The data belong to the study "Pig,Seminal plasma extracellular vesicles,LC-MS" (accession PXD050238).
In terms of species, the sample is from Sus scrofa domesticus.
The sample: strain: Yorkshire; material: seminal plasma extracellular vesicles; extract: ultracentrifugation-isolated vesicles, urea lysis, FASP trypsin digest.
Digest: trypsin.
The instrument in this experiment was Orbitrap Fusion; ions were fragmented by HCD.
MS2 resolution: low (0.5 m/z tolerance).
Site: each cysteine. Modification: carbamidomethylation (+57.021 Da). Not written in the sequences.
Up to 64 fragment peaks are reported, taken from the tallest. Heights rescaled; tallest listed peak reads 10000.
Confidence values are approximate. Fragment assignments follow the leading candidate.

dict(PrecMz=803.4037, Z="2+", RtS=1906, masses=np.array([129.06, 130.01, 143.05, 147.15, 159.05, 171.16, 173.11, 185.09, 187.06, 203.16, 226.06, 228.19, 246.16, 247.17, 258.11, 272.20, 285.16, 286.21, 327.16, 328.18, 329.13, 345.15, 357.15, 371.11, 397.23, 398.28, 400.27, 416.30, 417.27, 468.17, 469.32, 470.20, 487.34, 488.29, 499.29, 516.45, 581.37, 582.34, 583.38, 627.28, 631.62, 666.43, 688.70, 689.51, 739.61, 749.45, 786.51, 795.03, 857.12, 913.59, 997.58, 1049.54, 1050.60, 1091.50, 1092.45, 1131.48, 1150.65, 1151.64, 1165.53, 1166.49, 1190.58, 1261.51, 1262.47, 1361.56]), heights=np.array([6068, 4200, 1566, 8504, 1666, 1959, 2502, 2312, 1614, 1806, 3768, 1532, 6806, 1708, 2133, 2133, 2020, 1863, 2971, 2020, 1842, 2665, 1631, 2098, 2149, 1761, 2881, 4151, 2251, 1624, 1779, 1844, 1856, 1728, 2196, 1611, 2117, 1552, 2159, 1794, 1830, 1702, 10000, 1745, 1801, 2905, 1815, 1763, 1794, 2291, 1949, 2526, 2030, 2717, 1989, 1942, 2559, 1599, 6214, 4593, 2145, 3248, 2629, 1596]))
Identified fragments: 688.70 (y12 2+); 147.15 (y1); 246.16 (y2); 129.06 (y1-H2O); 416.30 (y4); 1261.51 (b11); 327.16 (y3-H2O); 749.45 (y7); 1091.50 (b9); 345.15 (y3); 1262.47 (b11 iso1); 1150.65 (y10); 1049.54 (y9); 1190.58 (b10); 1050.60 (y9 iso1); 1092.45 (b9 iso1); 203.16 (a2); 1151.64 (y10 iso1); 228.19 (y2-H2O)
ID: DDPQTHYYAVAVVK
ID confidence: 0.99
Modified residues: none
Molecular formula: C73H108N18O23
Theoretical neutral mass: 1604.7835 Da
Mass error: +5.8 ppm
Matched intensity: 41%
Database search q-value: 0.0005
Neutral mass: 1604.793 Da